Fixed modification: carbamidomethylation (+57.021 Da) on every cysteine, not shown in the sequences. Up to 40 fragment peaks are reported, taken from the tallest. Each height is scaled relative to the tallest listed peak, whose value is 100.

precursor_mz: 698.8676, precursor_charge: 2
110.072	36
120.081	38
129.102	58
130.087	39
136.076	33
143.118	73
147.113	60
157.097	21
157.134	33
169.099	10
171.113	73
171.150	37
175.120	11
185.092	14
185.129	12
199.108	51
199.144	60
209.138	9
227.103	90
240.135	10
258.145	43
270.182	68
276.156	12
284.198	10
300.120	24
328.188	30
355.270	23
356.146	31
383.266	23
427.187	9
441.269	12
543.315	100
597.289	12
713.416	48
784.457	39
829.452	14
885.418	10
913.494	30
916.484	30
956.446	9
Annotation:
129.102 → y1-18
130.087 → y1-17
143.118 → a2
147.113 → y1
171.113 → b2
240.135 → b3-18
258.145 → b3
276.156 → y2
356.146 → internal-PEE
543.315 → y5
597.289 → internal-PEEAGL
713.416 → y7
784.457 → y8
913.494 → y9
First choice: GLSPEEAGLPAVEK [0.99]
Molecular formula: C61H101N15O22; Precursor error: -2.8 ppm; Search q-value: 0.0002; Protein match: Cobalamin-independent methionine synthase MetE C-terminal/archaeal domain-containing protein (SMACR_00024, A0A8S8ZJT1); Observed mass: 1395.721 Da; Order not shown by the fragments: G1-L2, P4-E5, G8-L9, P10-V12

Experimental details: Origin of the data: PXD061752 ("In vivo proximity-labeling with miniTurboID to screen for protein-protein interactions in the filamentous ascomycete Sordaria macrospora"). Sample organism: Sordaria macrospora. Proteins were proteolysed with trypsin. Analysis was carried out on Q Exactive HF. Peaks come from MaxQuant's processed lists, in which most multiply charged fragments are given as 1+.